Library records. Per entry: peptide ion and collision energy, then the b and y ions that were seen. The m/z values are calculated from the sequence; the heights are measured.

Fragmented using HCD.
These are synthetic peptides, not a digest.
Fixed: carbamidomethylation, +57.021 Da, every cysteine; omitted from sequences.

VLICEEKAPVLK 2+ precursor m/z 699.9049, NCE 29
147.1128	37	y(1)
213.1598	80	b(2)
260.1969	29	y(2)
326.2438	10	b(3)
359.2653	2	y(3)
456.3181	39	y(4)
472.2495	2	b(8) 2+
486.2745	2	b(4)
520.7759	7	b(9) 2+
527.3552	26	y(5)
537.2866	60	y(9) 2+
570.3101	4	b(10) 2+
593.8287	100	y(10) 2+
615.3171	4	b(5)
650.3707	38	y(11) 2+
655.4501	16	y(6)
744.3597	5	b(6)
784.4927	21	y(7)
872.4546	2	b(7)
913.5353	34	y(8)
943.4918	26	b(8)
1040.5444	11	b(9)
1073.5659	74	y(9)
1139.6129	21	b(10)
1186.6500	43	y(10)
1252.6970	9	b(11)

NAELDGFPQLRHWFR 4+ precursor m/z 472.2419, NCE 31
175.1190	5	y(1)
186.0873	8	b(2)
315.1299	5	b(3)
322.1874	1	y(2)
380.5456	23	y(8) 3+
401.2170	1	y(5) 2+
428.2140	1	b(4)
448.5755	2	y(10) 3+
457.7590	5	y(6) 2+
486.9178	1	y(11) 3+
508.2667	2	y(3)
521.7883	11	y(7) 2+
524.6125	1	y(12) 3+
570.3147	100	y(8) 2+
600.2624	2	b(6)
643.8489	5	y(9) 2+
645.3256	2	y(4)
672.3596	27	y(10) 2+
729.8731	23	y(11) 2+
786.4152	5	y(12) 2+
856.4206	1	b(14) 2+

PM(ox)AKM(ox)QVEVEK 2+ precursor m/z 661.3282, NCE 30
147.1128	74	y(1)
245.0954	100	b(2)
276.1554	93	y(2)
316.1326	17	b(3)
375.2238	55	y(3)
444.2275	25	b(4)
474.2199	45	b(8) 2+
504.2664	26	y(4)
523.7541	18	b(9) 2+
588.2754	20	b(10) 2+
612.8018	71	y(10) 2+
878.4288	16	y(7)
947.4325	26	b(8)
1046.5009	14	b(9)
1077.5609	82	y(9)
1175.5435	19	b(10)

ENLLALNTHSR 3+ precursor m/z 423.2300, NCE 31
175.1190	15	y(1)
200.1086	5	y(3) 2+
244.0928	23	b(2)
250.6324	7	y(4) 2+
262.1510	19	y(2)
307.6539	31	y(5) 2+
357.1768	4	b(3)
364.1959	32	y(6) 2+
399.2099	31	y(3)
399.7145	63	y(7) 2+
456.2565	18	y(8) 2+
500.2576	44	y(4)
614.3005	100	y(5)
727.3846	36	y(6)
798.4217	36	y(7)
911.5057	5	y(8)

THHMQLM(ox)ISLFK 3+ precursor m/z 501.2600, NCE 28
147.1128	46	y(1)
239.1139	27	b(2)
294.1812	33	y(2)
318.1396	55	b(5) 2+
374.6816	49	b(6) 2+
376.1728	40	b(3)
377.7120	7	y(6) 2+
407.2653	14	y(3)
434.2541	10	y(7) 2+
448.1993	65	b(7) 2+
494.2973	74	y(4)
504.7413	18	b(8) 2+
507.2133	12	b(4)
548.2573	20	b(9) 2+
563.8036	10	y(9) 2+
604.7994	2	b(10) 2+
607.3813	100	y(5)
632.3331	18	y(10) 2+
635.2719	37	b(5)
700.8625	12	y(11) 2+
748.3559	21	b(6)
754.4167	43	y(6)
867.5009	22	y(7)
895.3913	14	b(7)

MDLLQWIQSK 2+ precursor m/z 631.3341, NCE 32
147.1128	6	y(1)
234.1448	27	y(2)
247.0747	100	b(2)
360.1588	96	b(3)
362.2034	39	y(3)
395.2163	2	y(6) 2+
451.7584	2	y(7) 2+
473.2428	10	b(4)
475.2875	40	y(4)
508.3004	2	y(8) 2+
601.3014	5	b(5)
661.3668	71	y(5)
787.3807	5	b(6)
789.4254	76	y(6)
900.4648	1	b(7)
902.5094	56	y(7)
1015.5935	23	y(8)
1130.6205	24	y(9)

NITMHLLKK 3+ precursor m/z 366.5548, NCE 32
147.1128	92	y(1)
228.1343	10	b(2)
251.1916	10	y(4) 2+
275.2078	47	y(2)
319.7210	100	y(5) 2+
385.2413	60	y(6) 2+
388.2918	55	y(3)
435.7651	87	y(7) 2+
501.3759	64	y(4)
638.4348	82	y(5)
769.4753	10	y(6)
870.5229	6	y(7)

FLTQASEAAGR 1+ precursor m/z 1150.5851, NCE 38
175.1190	72	y(1)
232.1404	19	y(2)
261.1598	100	b(2)
303.1775	25	y(3)
362.2074	30	b(3)
374.2146	93	y(4)
490.2660	13	b(4)
503.2572	16	y(5)
561.3031	20	b(5)
590.2892	17	y(6)
648.3351	4	b(6)
661.3264	17	y(7)
777.3777	3	b(7)
789.3849	10	y(8)
848.4149	3	b(8)
890.4326	8	y(9)
1003.5167	5	y(10)

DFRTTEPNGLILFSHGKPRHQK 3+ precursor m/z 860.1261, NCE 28
147.1128	9	y(1)
275.1714	9	y(2)
412.2303	18	y(3)
419.2037	10	b(3)
494.2834	48	y(8) 2+
509.7331	27	b(9) 2+
537.7994	31	y(9) 2+
566.2751	39	b(10) 2+
611.3336	32	y(10) 2+
622.8171	32	b(11) 2+
665.3842	100	y(5)
667.8757	30	y(11) 2+
679.3591	16	b(12) 2+
724.4177	15	y(12) 2+
750.3417	33	b(6)
793.4791	23	y(6)
850.5006	95	y(7)
864.9388	13	b(15) 2+
893.4496	19	b(16) 2+
915.0183	32	y(16) 2+
957.4971	61	b(17) 2+
987.5595	38	y(8)
1018.4589	32	b(9)
1030.0635	9	y(18) 2+
1074.5916	37	y(9)
1080.5873	9	y(19) 2+
1084.0740	7	b(19) 2+
1131.5430	43	b(10)
1152.6034	9	b(20) 2+
1221.6599	18	y(10)
1244.6270	24	b(11)
1334.7440	10	y(11)
1357.7111	7	b(12)

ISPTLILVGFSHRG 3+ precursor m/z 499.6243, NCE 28
201.1234	39	b(2)
330.6642	9	y(6) 2+
380.1985	14	y(7) 2+
456.2314	13	y(4)
493.2825	8	y(9) 2+
549.8246	13	y(10) 2+
600.3484	9	y(11) 2+
603.2997	9	y(5)
648.8748	100	y(12) 2+
660.3212	56	y(6)
692.3908	27	y(13) 2+
759.3896	27	y(7)
872.4737	24	y(8)
985.5578	7	y(9)